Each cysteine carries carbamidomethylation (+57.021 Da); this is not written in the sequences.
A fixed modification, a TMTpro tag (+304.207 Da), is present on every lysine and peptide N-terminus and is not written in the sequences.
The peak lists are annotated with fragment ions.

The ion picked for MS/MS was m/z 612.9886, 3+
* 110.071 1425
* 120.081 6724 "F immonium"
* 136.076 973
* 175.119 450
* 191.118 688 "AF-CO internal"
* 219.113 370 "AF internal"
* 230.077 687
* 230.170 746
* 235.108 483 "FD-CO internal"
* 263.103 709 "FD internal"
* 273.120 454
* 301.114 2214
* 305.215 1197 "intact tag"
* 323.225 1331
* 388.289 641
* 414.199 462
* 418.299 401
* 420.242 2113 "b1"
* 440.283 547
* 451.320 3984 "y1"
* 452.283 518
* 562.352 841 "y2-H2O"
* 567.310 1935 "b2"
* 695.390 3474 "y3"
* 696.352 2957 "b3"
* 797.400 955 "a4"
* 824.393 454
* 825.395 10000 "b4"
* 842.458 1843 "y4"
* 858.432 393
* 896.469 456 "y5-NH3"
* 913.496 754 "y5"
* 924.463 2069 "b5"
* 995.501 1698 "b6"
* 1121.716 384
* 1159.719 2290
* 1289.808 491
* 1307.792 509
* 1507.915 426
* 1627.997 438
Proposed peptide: N[Deamidated]FEEVAFDEK (0.99)
Chemical formula: C71[13C]14H127N13[15N]4O27
Monoisotopic mass: 1835.9438 Da
Backbone bonds with an ion: 8 of 9
Source protein: Protein disulfide-isomerase (P4hb, P04785)
Position in protein: 378-387
Species: Rattus norvegicus
Measured neutral mass: 1835.944 Da
Residues whose order the peaks leave open: D8-E9

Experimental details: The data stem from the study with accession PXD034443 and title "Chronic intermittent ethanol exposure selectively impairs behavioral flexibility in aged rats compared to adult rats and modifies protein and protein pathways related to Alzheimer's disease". The origin of the sample is Rattus norvegicus. Experimental condition: material: hippocampus; time: young adult (8 weeks old at start); tmt mix: ethanol gavage and water gavage rats; fraction: 13. The peptides come from proteins digested with trypsin. The peptides were measured on Q Exactive HF.